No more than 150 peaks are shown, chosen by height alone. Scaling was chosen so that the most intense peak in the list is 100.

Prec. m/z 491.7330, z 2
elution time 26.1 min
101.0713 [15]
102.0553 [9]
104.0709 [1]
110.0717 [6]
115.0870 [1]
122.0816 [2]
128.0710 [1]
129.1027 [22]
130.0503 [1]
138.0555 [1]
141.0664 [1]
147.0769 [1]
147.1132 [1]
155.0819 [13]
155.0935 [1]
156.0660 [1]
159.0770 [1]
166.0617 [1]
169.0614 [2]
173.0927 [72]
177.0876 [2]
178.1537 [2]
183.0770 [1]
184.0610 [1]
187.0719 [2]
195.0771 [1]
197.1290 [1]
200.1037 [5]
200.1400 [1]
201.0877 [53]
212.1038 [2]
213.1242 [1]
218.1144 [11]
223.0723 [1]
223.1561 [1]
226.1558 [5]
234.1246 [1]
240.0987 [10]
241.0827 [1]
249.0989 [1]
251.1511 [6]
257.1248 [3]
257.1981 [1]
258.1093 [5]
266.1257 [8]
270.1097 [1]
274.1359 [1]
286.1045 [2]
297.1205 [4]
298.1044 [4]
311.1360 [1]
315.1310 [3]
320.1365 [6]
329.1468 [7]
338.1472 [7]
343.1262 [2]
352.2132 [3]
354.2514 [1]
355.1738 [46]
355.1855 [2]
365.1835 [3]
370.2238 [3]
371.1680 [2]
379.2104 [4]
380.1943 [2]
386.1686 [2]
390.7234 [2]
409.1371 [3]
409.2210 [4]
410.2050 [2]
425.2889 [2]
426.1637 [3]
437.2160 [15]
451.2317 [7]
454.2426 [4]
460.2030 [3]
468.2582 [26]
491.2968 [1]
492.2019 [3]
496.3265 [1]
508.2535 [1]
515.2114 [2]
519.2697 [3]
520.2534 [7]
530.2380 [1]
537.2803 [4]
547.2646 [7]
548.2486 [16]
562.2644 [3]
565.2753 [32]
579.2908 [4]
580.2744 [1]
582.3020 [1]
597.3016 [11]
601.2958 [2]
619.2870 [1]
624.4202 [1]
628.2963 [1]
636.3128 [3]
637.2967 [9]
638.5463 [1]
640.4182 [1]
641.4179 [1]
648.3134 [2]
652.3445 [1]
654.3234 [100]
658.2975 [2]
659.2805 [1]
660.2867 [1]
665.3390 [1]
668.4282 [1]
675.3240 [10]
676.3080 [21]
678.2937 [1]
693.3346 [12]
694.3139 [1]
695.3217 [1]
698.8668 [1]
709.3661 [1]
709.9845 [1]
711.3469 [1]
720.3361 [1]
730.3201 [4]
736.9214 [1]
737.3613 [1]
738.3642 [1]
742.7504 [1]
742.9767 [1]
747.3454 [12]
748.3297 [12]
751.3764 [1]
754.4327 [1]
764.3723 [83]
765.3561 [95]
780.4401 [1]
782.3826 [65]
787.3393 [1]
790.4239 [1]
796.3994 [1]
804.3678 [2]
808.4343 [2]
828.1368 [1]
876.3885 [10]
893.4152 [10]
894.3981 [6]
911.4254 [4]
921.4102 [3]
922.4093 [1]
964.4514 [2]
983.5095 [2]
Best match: EAQGELQHA, probability 0.50 / EAQGELHQA, probability 0.45
Measured neutral mass: 981.451 Da
Peaks accounted for for the first candidate: 355.1738 [y3 +QHA], 468.2582 [y4 +L], 597.3016 [y5 +E], 654.3234 [y6 +G], 782.3826 [y7 +Q], 201.0877 [b2 +EA], 329.1468 [b3 +Q], 386.1686 [b4 +G], 515.2114 [b5 +E], 628.2963 [b6 +L], 893.4152 [b8 +QH], 338.1472 [y3-NH3], 451.2317 [y4-NH3], 579.2908 [y5-H2O], 580.2744 [y5-NH3], 636.3128 [y6-H2O], 637.2967 [y6-NH3], 764.3723 [y7-H2O], 765.3561 [y7-NH3], 183.0770 [b2-H2O], 311.1360 [b3-H2O], 876.3885 [b8-NH3], 102.0553 [a1], 173.0927 [a2], 159.0770 [int(GE-CO)], 169.0614 [int(GE-H2O)], 187.0719 [int(GE)], 200.1037 [int(AQ)], 257.1248 [int(AQG)], 266.1257 [int(QH)], 297.1205 [int(QGE-H2O)], 315.1310 [int(QGE)], 379.2104 [int(LQH)], 508.2535 [int(ELQH)], 101.0713 [imm Q], 110.0717 [imm H]

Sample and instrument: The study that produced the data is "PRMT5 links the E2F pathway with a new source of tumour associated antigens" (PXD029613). The sample was prepared from Homo sapiens. Experimental condition: strain: HCT116; material: colon cancer cells. The peptides were analyzed without enzymatic digestion. Mass spectrometer: Orbitrap Fusion Lumos.